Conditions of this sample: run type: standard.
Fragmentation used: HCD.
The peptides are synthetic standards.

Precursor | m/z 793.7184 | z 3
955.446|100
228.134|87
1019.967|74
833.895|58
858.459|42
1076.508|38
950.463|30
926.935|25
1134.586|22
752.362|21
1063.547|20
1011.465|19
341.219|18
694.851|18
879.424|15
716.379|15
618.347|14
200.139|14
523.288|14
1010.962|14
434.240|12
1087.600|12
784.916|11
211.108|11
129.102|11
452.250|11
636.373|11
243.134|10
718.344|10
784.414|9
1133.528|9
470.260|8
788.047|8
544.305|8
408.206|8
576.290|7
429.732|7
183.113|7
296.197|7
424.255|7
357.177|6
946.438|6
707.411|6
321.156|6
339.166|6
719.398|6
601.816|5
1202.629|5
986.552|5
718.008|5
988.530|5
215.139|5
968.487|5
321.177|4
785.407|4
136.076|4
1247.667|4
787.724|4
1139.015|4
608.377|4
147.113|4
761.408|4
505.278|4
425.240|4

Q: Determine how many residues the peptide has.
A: 21 residues in total.

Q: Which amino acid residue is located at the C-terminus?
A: Residue: arginine (R).

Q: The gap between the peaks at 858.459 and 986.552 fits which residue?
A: Subtraction gives 128.093, which matches the residue mass of lysine (K) (128.095).

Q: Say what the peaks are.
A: 955.446 y17++; 228.134 b2; 1019.967 y18++; 833.895 y15++; 858.459 y8; 1076.508 y19++; 926.935 y16++; 752.362 y14++; 1011.465 y18-H2O++ M+1; 341.219 b3; 694.851 y13++; 200.139 a2; 1010.962 y18-H2O++; 1087.600 y10; 211.108 b2-NH3; 452.250 b4-H2O; 243.134 internal IE; 718.344 y19+++ M+1; 1133.528 y20++; 470.260 b4; 788.047 parent-NH3+++; 544.305 y10++; 576.290 y5; 429.732 y8++; 357.177 internal NIE; 946.438 y17-H2O++; 339.166 internal NIE-H2O; 601.816 y11++; 1202.629 y11; 986.552 y9; 718.008 y19+++; 215.139 internal IE-CO; 136.076 immonium Y; 761.408 y7

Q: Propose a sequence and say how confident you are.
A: LNIEGWYDADDTKPGKSWAGR (prob. 99%)